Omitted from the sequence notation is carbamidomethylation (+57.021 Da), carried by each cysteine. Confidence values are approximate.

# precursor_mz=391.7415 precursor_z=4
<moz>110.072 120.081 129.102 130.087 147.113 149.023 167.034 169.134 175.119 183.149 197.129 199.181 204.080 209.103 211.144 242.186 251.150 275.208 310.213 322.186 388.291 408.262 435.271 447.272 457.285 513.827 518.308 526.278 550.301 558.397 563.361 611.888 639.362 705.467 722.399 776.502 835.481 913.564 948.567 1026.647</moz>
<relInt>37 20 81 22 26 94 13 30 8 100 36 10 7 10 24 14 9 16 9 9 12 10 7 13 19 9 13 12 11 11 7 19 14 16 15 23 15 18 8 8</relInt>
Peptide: MPLPVIHAFGILKK (0.99)
Modified residues: none
Chemical formula: C76H126N18O15S
Error: -0.1 ppm
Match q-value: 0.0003
Protein: fumarate hydratase (M514_11547, A0A085N670)
Position in protein: 1029-1042
Species: Trichuris suis
Order not shown by the fragments: M1-L3, G10-I11
Interpreted peaks:
* 110.072 = imm(H)
* 120.081 = imm(F)
* 129.102 = y1-H2O
* 130.087 = y1-NH3
* 147.113 = y1
* 275.208 = y2
* 310.213 = LPV internal
* 322.186 = IHA internal
* 388.291 = y3
* 408.262 = y11+++
* 447.272 = PVIH internal
* 457.285 = y8++
* 513.827 = y9++
* 518.308 = PVIHA internal
* 558.397 = y5
* 563.361 = y10++
* 611.888 = y11++
* 705.467 = y6
* 776.502 = y7
* 913.564 = y8
* 1026.647 = y9

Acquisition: Sample origin: Trichuris suis. The study characterises N-glycans of the porcine whipworm Trichuris suis and tests their recognition by lectins, C-reactive protein and infected pig sera using a natural glycan microarray. The deposited LC-MS/MS run is a proteomic identification of a selected SDS-PAGE gel band from worm material. Proteins were subjected to digestion with trypsin. MS/MS acquired on Q Exactive.